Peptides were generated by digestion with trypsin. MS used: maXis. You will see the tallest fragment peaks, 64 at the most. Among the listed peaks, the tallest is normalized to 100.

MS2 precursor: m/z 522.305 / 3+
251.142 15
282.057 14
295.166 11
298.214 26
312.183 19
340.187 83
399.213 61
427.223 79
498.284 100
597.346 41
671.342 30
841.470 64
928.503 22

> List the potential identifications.
LAIPLESPFVVSHR, near certain, 99%

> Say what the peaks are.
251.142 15 ?
282.057 14 ?
295.166 11 ?
298.214 26 b3
312.183 19 y2
340.187 83 internal PLE
399.213 61 y3
427.223 79 internal PLES
498.284 100 y4
597.346 41 y5
671.342 30 internal PLESPF
841.470 64 y7
928.503 22 y8

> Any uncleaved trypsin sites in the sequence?
Zero missed sites.

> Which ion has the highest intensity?
What appears at m/z 498.284 is y4, namely the last 4 residues (VSHR), charge 1+.

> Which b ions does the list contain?
b3.

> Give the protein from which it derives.
PDZ domain-containing protein (LOC123401807, A0A8I6XWG4), residues 481 to 494.